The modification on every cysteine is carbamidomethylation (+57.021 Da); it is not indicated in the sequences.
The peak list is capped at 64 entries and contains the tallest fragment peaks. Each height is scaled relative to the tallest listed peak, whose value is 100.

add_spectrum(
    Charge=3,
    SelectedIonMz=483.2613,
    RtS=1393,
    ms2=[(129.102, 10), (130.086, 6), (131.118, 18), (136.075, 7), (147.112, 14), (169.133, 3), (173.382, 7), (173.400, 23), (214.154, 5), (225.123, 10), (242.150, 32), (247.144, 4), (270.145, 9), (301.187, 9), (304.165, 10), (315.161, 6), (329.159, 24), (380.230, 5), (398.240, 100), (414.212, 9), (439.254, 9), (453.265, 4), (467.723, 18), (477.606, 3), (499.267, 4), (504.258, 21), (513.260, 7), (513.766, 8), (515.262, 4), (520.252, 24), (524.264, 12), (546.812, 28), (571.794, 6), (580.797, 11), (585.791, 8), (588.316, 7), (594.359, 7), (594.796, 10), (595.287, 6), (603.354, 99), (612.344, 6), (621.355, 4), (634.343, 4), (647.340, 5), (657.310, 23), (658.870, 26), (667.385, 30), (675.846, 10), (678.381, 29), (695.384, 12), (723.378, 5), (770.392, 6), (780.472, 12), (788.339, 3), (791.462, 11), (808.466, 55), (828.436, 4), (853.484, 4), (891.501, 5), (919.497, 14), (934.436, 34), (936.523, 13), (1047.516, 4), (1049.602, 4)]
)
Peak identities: y1 +K (147.112), y5 (621.355), y6 +G (678.381), y7 +L (791.462), b4 (520.252), b5 +H (657.310), b5++ (329.159), b6 +L (770.392), b7++ +G (414.212), b9++ +PT (513.260), b10++ +Y (594.796), y1-H2O (129.102), y1-NH3 (130.086), y5-H2O (603.354), b9-H2O++ (504.258), b10-H2O++ (585.791), imm Y (136.075), b9++ isotope (513.766)
Sequence: RSFEHLGPTYIK
Chance of being right: 0.99
Other candidates: none in contention
Intensity explained: 34%
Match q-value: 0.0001
From protein: ABC1 atypical kinase-like domain-containing protein (ubiB1, A0A0D8FSK2)
Position in protein: 106-117
Taxon: Ferrimicrobium acidiphilum
Precursor neutral mass: 1446.762 Da
Residues whose order the peaks leave open: R1-E4, P8-T9
Probably co-isolated: LQLGRPSTPVPPGK (3+), giving b2 (242.150), y3 (301.187), y4 (398.240), y6 (594.359), b8 (853.484), b10 (1049.602)

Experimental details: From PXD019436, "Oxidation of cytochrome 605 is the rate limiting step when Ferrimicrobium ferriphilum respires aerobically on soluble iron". Sample origin: Ferrimicrobium acidiphilum DSM 19497. Conditions of this sample: run type: fraction series; strain: DSM 19497; material: cells; fraction: basic reverse phase fraction 10. Protein digestion was performed with trypsin. Instrument and fragmentation method: Orbitrap Fusion, HCD.